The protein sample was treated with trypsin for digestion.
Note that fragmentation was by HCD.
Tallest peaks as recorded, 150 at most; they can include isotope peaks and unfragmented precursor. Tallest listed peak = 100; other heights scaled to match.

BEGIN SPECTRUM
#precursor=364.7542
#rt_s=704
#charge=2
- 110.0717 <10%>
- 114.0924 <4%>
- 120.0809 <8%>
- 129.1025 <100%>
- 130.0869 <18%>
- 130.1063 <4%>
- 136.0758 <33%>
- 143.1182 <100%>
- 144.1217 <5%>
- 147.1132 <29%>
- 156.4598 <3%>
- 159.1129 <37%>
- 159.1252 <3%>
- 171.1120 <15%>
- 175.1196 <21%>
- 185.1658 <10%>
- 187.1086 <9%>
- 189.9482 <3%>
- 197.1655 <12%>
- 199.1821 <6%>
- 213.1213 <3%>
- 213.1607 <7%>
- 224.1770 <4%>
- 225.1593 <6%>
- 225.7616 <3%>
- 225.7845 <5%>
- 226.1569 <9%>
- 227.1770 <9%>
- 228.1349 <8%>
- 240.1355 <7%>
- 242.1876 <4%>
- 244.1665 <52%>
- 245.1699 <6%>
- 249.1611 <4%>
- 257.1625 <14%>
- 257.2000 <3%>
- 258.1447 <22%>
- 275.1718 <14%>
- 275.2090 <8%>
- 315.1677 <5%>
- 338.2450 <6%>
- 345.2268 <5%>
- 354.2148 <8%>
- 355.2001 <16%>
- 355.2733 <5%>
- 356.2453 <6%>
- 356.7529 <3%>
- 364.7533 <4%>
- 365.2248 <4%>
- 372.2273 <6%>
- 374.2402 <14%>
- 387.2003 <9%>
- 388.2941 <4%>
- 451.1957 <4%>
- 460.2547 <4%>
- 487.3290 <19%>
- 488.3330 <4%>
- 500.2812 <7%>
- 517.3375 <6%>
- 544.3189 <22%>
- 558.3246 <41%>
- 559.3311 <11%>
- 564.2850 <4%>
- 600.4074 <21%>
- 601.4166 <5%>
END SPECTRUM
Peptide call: KILVAGK - 95%
Elemental formula: C34H65N9O8
Theoretical neutral mass: 727.4956 Da
Intensity explained: 43%
Observed mass: 727.494 Da
Assignments:
- y1, 147.11
- y3, 275.17
- y4, 374.24
- y5, 487.33
- y5 2+, 244.17
- y6, 600.41
- b2, 242.19
- b3, 355.27
- y1-H2O, 129.10
- y1-NH3, 130.09
- y2-NH3, 187.11
- y3-H2O, 257.16
- y3-NH3, 258.14
- b2-H2O, 224.18
- b2-NH3, 225.16
- b3-NH3, 338.25
- parent-NH3 2+, 356.25
- parent 2+, 364.75
- int. VAG, 228.13
- y1-H2O isotope, 130.11
- y5 isotope, 488.33
- y6 isotope, 601.42